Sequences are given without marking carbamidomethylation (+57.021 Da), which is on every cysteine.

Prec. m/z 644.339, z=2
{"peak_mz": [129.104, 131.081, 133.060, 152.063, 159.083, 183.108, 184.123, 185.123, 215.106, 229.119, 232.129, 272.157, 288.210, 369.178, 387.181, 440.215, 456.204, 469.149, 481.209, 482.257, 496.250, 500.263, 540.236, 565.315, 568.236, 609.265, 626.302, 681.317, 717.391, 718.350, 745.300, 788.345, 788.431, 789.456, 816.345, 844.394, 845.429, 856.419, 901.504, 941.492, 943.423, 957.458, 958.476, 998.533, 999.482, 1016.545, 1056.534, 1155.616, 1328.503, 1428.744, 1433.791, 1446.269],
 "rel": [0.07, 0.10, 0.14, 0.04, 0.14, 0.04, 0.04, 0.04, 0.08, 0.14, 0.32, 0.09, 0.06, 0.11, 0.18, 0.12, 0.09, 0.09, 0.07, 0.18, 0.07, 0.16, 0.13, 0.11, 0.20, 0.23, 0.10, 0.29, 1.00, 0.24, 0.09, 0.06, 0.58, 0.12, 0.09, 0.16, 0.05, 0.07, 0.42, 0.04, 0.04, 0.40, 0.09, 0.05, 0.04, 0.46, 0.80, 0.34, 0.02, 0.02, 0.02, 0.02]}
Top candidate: VTDDHIYLVVN (90%)
Modifications: none
Molecular formula: C58H90N14O19
Matched intensity: 32%
Bonds covered: 6 of 10
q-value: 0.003
Cleavage: one end was not made by the enzyme
Peak identities:
| m/z | ion |
|---|---|
| 133.060 | y1 |
| 215.106 | y2-NH3 |
| 232.129 | y2 |
| 568.236 | b5 |
| 681.317 | b6 |
| 844.394 | b7 |
| 957.458 | b8 |
| 1056.534 | b9 |
| 1155.616 | b10 |

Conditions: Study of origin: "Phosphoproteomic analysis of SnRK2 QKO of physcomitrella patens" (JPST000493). Sample conditions: organism: Physcomitrella patens. The protein sample was treated with trypsin for digestion. Source instrument: TripleTOF 5600.